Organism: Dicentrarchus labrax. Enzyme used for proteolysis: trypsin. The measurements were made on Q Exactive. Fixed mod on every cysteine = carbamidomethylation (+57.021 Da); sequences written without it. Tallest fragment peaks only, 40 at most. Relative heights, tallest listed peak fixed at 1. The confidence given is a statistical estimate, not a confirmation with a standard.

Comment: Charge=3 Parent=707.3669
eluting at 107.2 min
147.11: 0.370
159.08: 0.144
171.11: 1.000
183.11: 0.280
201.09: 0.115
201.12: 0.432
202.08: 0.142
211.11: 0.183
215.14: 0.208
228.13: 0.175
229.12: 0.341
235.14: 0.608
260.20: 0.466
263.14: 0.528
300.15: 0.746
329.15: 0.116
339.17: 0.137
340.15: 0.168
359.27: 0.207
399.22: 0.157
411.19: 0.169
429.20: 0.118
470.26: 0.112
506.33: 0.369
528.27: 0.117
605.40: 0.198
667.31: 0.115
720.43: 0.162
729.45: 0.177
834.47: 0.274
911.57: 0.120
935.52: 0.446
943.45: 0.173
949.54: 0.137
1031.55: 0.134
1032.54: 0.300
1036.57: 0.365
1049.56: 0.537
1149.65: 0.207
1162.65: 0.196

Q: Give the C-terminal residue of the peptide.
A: K, that is, lysine.

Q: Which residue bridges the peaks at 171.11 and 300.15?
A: Spacing 129.04 -> glutamate (E), residue mass 129.04.

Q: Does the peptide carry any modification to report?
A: No, nothing to report.

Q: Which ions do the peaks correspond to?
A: 147.11 (y1 +K), 260.20 (y2 +L), 359.27 (y3 +V), 506.33 (y4 +F), 605.40 (y5 +V), 720.43 (y6 +D), 834.47 (y7 +N), 935.52 (y8 +T), 1049.56 (y9 +N), 1162.65 (y10 +L), 171.11 (b2 +AV), 300.15 (b3 +E), 399.22 (b4 +V), 528.27 (b5 +E), 1031.55 (y9-H2O), 1032.54 (y9-NH3), 159.08 (int AS), 201.09 (int EA), 201.12 (int VE-CO), 202.08 (int SN), 211.11 (int VE-H2O), 228.13 (int NL), 229.12 (int VE), 329.15 (int NDV), 429.20 (int EVEA)

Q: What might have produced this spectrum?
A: AVEVEASASNLNTNDVFVLK 99%

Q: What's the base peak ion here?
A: The m/z 171.11 peak is b2, meaning the first 2 residues (AV), charge 1+.